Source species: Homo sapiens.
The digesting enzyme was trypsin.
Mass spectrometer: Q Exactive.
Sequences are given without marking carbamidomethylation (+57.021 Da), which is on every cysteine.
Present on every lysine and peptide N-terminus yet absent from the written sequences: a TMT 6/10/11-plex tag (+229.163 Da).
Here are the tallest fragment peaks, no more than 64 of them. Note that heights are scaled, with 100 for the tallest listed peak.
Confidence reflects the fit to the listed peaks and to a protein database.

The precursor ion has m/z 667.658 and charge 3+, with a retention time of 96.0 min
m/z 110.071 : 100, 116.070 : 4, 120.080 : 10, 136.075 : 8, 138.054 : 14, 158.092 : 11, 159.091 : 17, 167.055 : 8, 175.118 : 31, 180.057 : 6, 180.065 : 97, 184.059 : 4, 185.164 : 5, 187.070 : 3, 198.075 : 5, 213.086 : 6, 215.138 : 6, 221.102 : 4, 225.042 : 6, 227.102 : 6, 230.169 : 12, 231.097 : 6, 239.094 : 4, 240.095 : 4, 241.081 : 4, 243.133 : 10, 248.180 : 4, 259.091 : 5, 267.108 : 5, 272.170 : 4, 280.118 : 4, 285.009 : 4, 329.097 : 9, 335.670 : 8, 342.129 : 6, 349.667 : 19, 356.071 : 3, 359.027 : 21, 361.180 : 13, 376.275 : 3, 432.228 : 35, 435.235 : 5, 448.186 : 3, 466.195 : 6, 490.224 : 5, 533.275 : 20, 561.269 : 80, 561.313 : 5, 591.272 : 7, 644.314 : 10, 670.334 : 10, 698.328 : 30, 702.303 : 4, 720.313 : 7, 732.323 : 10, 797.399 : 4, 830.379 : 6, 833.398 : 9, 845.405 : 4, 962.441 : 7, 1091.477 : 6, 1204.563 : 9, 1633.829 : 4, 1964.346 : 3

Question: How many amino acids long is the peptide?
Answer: Number of residues: 15.

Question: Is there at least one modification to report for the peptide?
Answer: No modifications to list.

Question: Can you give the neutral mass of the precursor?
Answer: Applying (m/z − 1.00728) × 3 yields 1999.952 Da.

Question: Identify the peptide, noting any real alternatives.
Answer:
1. SDEHVLEELETEGER	very high

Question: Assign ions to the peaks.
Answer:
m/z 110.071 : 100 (immonium H), 116.070 : 4 (?), 120.080 : 10 (?), 136.075 : 8 (?), 138.054 : 14 (?), 158.092 : 11 (y1-NH3), 159.091 : 17 (?), 167.055 : 8 (?), 175.118 : 31 (y1), 180.057 : 6 (?), 180.065 : 97 (?), 184.059 : 4 (?), 185.164 : 5 (?), 187.070 : 3 (internal EG), 198.075 : 5 (?), 213.086 : 6 (internal ET-H2O), 215.138 : 6 (internal LE-CO), 221.102 : 4 (?), 225.042 : 6 (?), 227.102 : 6 (?), 230.169 : 12 (tag ion), 231.097 : 6 (internal ET), 239.094 : 4 (?), 240.095 : 4 (?), 241.081 : 4 (internal EE-H2O), 243.133 : 10 (internal LE), 248.180 : 4 (?), 259.091 : 5 (internal EE), 267.108 : 5 (internal EH), 272.170 : 4 (?), 280.118 : 4 (?), 285.009 : 4 (?), 329.097 : 9 (?), 335.670 : 8 (?), 342.129 : 6 (?), 349.667 : 19 (b4^2), 356.071 : 3 (?), 359.027 : 21 (?), 361.180 : 13 (y3), 376.275 : 3 (?), 432.228 : 35 (b2), 435.235 : 5 (?), 448.186 : 3 (?), 466.195 : 6 (?), 490.224 : 5 (y4), 533.275 : 20 (a3), 561.269 : 80 (b3), 561.313 : 5 (?), 591.272 : 7 (y5), 644.314 : 10 (?), 670.334 : 10 (a4), 698.328 : 30 (b4), 702.303 : 4 (y6-H2O), 720.313 : 7 (y6), 732.323 : 10 (?), 797.399 : 4 (b5), 830.379 : 6 (?), 833.398 : 9 (y7), 845.405 : 4 (?), 962.441 : 7 (y8), 1091.477 : 6 (y9), 1204.563 : 9 (y10), 1633.829 : 4 (?), 1964.346 : 3 (?)

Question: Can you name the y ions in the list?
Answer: y1, y3, y4, y5, y6, y7, y8, y9 and y10.